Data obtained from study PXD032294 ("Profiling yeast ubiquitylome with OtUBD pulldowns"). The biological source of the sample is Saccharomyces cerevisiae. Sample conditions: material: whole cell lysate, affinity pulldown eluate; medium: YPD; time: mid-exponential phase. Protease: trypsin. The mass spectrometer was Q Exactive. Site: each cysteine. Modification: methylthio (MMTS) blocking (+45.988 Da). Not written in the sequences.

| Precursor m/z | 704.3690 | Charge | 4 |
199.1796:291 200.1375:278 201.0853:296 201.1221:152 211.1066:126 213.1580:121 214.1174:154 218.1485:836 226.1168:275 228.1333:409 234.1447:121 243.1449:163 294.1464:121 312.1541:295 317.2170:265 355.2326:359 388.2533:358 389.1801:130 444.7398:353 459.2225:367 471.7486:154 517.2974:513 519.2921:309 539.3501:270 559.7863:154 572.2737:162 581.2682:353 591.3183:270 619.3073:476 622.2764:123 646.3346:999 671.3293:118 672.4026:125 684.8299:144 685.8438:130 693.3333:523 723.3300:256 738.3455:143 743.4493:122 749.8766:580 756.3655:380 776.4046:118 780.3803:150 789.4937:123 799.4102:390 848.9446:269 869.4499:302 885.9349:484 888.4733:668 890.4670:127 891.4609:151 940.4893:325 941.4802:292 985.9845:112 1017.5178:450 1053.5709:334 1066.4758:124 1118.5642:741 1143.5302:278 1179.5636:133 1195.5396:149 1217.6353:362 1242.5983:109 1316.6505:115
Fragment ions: 218.1485 is y2; 317.2170 is y3; 388.2533 is y4; 517.2974 is y5; 646.3346 is y6; 888.4733 is y7; 444.7398 is y7^2; 1017.5178 is y8; 1118.5642 is y9; 559.7863 is y9^2; 1217.6353 is y10; 228.1333 is b2; 519.2921 is b4; 1143.5302 is b10; 572.2737 is b10^2; 693.3333 is b12^2; 749.8766 is b13^2; 799.4102 is b14^2; 848.9446 is b15^2; 201.1221 is y2-NH3; 211.1066 is b2-NH3; 684.8299 is b12-NH3^2; 890.4670 is b16-H2O^2; 200.1375 is a2; 201.0853 is int EA; 213.1580 is int LV; 243.1449 is int NK
Peptide call: INKYESSPSHIELVVTEK(+114.04)EEAVAK (prob. 0.90)
PTMs: a diglycine remnant of ubiquitin on K18; Molecular formula: C123H200N32O43; Calculated mass: 2813.4447 Da; Explained intensity: 55%; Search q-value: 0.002; Observed mass: 2813.447 Da; Residues whose order the peaks leave open: I1-N2, K3-Y4, E5-H10, I11-E12, A23-K24